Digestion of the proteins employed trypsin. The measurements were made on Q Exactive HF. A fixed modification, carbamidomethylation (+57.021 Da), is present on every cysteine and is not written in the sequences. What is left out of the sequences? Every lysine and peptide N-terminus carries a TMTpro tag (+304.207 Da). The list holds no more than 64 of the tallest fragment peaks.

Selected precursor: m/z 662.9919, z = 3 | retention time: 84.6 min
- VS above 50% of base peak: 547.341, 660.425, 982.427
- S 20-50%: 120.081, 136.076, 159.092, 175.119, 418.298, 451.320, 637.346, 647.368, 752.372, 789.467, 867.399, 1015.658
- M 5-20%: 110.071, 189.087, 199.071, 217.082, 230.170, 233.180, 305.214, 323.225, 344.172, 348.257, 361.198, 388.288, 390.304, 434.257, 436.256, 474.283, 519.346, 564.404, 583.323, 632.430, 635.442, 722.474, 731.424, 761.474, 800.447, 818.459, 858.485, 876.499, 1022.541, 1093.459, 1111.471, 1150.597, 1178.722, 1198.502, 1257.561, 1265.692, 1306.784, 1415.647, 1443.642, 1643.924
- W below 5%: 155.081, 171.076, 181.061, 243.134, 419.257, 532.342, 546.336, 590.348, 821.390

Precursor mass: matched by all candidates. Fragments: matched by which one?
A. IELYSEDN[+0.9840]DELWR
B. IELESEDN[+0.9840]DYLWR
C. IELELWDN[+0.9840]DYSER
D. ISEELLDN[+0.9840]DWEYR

B, namely IELESEDN[+0.9840]DYLWR. Matches among the b and y ions: 6 for A, 14 for B, 6 for C and 4 for D.

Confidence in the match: confident
Peak annotations: immonium Y = 136.076; immonium W = 159.092; y(1) = 175.119; int ES-CO = 189.087; int ES-H2O = 199.071; int ES = 217.082; int EL = 243.134; whole tag = 305.214; y(2)-NH3 = 344.172; y(2) = 361.198; a(1) = 390.304; b(1) = 418.298; y(3) = 474.283; a(2) = 519.346; b(2) = 547.341; a(3) = 632.430; y(4) = 637.346; b(3) = 660.425; y(5) = 752.372; a(4) = 761.474; b(4) = 789.467; b(5)-H2O = 858.485; y(6) = 867.399; b(5) = 876.499; y(7) = 982.427; y(8)-H2O = 1093.459; y(8) = 1111.471; y(9) = 1198.502